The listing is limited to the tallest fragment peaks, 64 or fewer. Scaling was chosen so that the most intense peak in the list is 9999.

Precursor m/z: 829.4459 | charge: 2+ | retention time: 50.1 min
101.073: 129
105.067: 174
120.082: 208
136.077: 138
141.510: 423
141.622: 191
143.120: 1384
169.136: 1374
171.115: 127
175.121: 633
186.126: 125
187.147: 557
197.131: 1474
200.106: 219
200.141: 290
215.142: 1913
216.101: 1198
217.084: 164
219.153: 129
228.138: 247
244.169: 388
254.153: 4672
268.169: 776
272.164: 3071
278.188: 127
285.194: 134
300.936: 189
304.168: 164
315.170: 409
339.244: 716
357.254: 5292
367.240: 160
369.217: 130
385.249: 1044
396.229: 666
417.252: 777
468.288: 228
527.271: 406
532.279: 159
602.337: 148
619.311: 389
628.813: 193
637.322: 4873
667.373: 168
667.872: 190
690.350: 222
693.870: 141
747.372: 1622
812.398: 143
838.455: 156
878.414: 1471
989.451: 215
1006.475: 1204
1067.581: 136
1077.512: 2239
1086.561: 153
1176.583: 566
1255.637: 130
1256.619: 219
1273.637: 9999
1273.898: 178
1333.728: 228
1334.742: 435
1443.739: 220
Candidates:
- LTGIPVAQMGASDIER [0.99]
Mods: none; Calculated monoisotopic mass: 1656.8505 Da; Bond coverage: 14 of 15; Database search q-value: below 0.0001; Precursor neutral mass: 1656.877 Da
Annotated peaks: 101.073 (Imm-Q), 143.120 (internal-GI-CO), 171.115 (internal-GI), 175.121 (y1), 187.147 (a2), 197.131 (b2-H2O), 200.106 (internal-AQ), 215.142 (b2), 216.101 (internal-GAS), 244.169 (a3), 254.153 (b3-H2O), 268.169 (internal-GIP), 272.164 (b3), 304.168 (y2), 357.254 (a4), 367.240 (b4-H2O), 369.217 (internal-TGIP), 385.249 (b4), 396.229 (internal-PVAQ), 417.252 (y3), 527.271 (internal-PVAQM), 532.279 (y4), 619.311 (y5), 628.813 (y12-NH3²⁺), 637.322 (y12²⁺), 690.350 (y6), 693.870 (y13²⁺), 747.372 (y7), 878.414 (y8), 989.451 (y9-NH3), 1006.475 (y9), 1077.512 (y10), 1176.583 (y11), 1256.619 (y12-NH3), 1273.637 (y12), 1443.739 (y14)

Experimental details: Recorded for this sample: material: bacterial cells; medium: meat simulation medium; time: exponential growth phase. Digestion: trypsin. Acquisition details: instrument Q Exactive HF-X, fragmentation HCD.